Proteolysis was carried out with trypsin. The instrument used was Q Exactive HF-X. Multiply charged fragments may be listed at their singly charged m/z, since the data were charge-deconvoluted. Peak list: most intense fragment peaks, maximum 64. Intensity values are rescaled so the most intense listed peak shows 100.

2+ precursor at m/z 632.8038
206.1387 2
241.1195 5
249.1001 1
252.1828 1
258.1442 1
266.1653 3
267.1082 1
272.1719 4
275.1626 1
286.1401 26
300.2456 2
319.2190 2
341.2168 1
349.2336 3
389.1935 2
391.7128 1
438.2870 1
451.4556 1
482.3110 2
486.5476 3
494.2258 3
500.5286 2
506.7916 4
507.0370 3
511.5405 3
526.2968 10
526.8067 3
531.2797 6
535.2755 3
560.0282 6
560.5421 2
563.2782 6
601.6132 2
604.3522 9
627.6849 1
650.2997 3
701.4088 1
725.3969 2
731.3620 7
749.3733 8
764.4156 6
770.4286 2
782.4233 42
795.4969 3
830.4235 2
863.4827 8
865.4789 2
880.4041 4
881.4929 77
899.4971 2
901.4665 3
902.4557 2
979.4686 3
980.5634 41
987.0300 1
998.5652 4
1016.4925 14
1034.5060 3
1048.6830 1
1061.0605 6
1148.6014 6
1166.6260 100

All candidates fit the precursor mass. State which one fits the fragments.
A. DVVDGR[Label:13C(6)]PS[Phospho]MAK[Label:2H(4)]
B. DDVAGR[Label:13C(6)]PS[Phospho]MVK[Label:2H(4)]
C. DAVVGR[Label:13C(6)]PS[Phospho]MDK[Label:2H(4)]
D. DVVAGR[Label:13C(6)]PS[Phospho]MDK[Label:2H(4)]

Best fit: C
Tally of matched b and y ions: 0 for A, 0 for B, 6 for C and 4 for D.

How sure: confident
Assigned peaks: a_3 = 258.1442 | y_2 = 266.1653 | b_3 = 286.1401 | internal VGR[Label:13C(6)] = 319.2190 | y_7-H3PO4++ = 391.7128 | y_5-H3PO4 = 563.2782 | b_6 = 604.3522 | b_7 = 701.4088 | y_6-H3PO4 = 725.3969 | b_8-H3PO4 = 770.4286 | y_7-H3PO4 = 782.4233 | y_7 = 880.4041 | y_8-H3PO4 = 881.4929 | b_9-H3PO4 = 901.4665 | y_8 = 979.4686 | y_9-H3PO4 = 980.5634 | b_10-H3PO4 = 1016.4925